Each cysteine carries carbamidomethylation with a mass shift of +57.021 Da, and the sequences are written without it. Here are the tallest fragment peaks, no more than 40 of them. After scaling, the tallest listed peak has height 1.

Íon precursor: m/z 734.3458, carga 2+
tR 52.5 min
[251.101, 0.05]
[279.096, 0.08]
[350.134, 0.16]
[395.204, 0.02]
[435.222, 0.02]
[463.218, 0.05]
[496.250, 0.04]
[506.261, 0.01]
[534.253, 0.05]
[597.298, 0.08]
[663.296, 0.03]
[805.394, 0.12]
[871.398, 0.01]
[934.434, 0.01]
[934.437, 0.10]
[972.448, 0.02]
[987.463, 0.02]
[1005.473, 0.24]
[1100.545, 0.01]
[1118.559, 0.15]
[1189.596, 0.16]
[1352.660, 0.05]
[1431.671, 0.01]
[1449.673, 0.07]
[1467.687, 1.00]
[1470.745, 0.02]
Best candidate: DYALAEAHTTYGR (0.99)
Mods: none; Molecular formula: C64H94N18O22; Share of listed intensity explained: 96%; Bond coverage: 9 of 12; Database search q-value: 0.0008; From protein: Small ribosomal subunit protein uS3 (rpsC, A5FMZ4); Protein positions: 182-194; Taxon: Flavobacterium johnsoniae; Precursor neutral mass: 1466.677 Da; Termini: one end was not made by the enzyme
Annotated peaks: 1467.687 precursor; 1005.473 y9; 1189.596 y11; 350.134 b3; 1118.559 y10; 805.394 y7; 934.437 y8; 597.298 y5; 279.096 b2; 463.218 b4; 251.101 a2; 1352.660 y12; 534.253 b5; 496.250 y4; 663.296 b6; 987.463 y9-H2O; 395.204 y3; 972.448 b9; 435.222 a4; 506.261 a5; 1100.545 y10-H2O; 871.398 b8

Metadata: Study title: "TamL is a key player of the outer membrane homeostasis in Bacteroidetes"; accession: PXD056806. Origin (species): Flavobacterium johnsoniae. Sample conditions: medium: CYE medium. The proteins had been digested by trypsin. The instrument in this experiment was timsTOF Pro.